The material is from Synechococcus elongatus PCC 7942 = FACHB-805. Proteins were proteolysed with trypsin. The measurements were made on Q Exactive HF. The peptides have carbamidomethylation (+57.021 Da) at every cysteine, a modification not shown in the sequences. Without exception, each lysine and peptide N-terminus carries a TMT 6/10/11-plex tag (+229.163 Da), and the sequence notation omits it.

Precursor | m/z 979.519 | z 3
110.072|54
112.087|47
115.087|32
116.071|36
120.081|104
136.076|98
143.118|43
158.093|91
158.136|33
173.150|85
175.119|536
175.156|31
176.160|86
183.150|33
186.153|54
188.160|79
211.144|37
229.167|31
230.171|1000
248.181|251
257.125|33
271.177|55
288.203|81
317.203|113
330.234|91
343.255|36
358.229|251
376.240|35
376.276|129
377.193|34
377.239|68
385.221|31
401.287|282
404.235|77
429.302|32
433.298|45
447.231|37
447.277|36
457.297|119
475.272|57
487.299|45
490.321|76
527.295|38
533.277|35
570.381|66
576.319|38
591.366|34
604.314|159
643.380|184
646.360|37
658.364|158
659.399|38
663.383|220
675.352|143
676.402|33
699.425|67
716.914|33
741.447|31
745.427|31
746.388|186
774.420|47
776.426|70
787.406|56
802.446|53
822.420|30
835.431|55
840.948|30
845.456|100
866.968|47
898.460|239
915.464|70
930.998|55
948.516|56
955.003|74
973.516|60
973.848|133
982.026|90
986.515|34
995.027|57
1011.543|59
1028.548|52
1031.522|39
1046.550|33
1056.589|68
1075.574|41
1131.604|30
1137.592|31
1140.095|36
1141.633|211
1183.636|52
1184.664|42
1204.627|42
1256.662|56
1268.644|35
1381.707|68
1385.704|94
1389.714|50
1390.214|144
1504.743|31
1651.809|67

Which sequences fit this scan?
SSAEAAVEGYKEDLLQEGAQNLR
ID confidence: 0.99
Also possible: nothing close

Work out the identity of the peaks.
112.087: imm. R-NH3, 136.076: imm. Y, 158.093: y1-NH3, 175.119: y1, 230.171: intact tag, 257.125: int(GAQ), 271.177: y2-NH3, 288.203: y2, 317.203: b1, 376.240: a2, 385.221: y3-NH3, 404.235: b2, 447.277: a3, 475.272: b3, 576.319: a4, 604.314: b4, 658.364: y6, 675.352: b5, 746.388: b6, 776.426: b11++, 787.406: y7, 840.948: b12++, 845.456: b7, 898.460: b13++, 915.464: y8, 955.003: b14++, 973.516: precursor-H2O+++, 973.848: precursor-NH3+++, 982.026: y15++, 1011.543: b15++, 1028.548: y9, 1031.522: b9, 1046.550: y16++, 1075.574: b16++, 1131.604: y18++, 1140.095: b17++, 1141.633: y10, 1256.662: y11, 1381.707: b22++, 1385.704: y12
Probable co-eluting peptide: QVLENKDFGNEQQLGDFDLLR (3+, m/z 979.52): 401.287: y3, 457.297: b2, 570.381: b3, 663.383: y5, 699.425: b4, 835.431: y7, 948.516: y8, 1204.627: y10, 1504.743: y13, 1651.809: y14